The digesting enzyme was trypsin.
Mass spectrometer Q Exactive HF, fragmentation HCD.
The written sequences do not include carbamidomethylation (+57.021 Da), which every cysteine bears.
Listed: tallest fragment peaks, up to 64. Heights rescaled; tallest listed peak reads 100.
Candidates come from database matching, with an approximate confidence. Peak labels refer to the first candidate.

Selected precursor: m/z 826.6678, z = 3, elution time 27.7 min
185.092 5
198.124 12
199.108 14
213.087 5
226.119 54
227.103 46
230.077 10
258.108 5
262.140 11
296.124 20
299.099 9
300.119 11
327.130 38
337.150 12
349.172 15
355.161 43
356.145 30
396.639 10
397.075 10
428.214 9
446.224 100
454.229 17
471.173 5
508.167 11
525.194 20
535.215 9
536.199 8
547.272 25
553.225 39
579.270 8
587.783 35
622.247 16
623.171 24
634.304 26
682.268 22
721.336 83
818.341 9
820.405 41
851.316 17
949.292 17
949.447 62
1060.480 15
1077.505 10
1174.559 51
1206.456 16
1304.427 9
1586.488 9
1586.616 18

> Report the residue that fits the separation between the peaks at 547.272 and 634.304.
The observed gap, 87.032, agrees with the residue mass of serine (S), 87.032.

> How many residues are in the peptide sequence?
A total of 22 residues.

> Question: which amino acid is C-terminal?
That is lysine (K).

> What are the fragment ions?
- 185.09: PS internal
- 198.12: PQ-CO internal
- 199.11: TP internal
- 213.09: DP internal
- 226.12: PQ internal
- 227.10: PE internal
- 230.08: b2
- 258.11: QE internal
- 262.14: y2
- 299.10: b3-H3PO4
- 300.12: PSD internal
- 327.13: PND internal
- 337.15: EPQ-H2O internal
- 349.17: y3
- 355.16: EPQ internal
- 356.15: PEE internal
- 397.08: b3
- 428.21: y4-H2O
- 446.22: y4
- 454.23: PQEV internal
- 471.17: DPEE internal
- 525.19: b5-H3PO4
- 547.27: y5
- 553.23: PEPND internal
- 579.27: y11-NH3++
- 587.78: y11++
- 622.25: b6-H3PO4
- 623.17: b5
- 634.30: y6
- 682.27: PNDPEE internal
- 721.34: y7
- 820.41: y8
- 851.32: b8-H3PO4
- 949.29: b8
- 949.45: y9
- 1060.48: y10-NH3
- 1077.51: y10
- 1174.56: y11
- 1206.46: b11-H3PO4
- 1304.43: b11

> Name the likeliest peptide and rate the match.
DNS(+79.97)PEPNDPEEPQEVSSTPSDK 99%

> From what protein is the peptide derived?
Sp110 nuclear body protein (SP110, Q9HB58), residues 254 to 275.

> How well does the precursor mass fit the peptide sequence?
A theoretical m/z of 826.6658 puts the error at +2.4 ppm.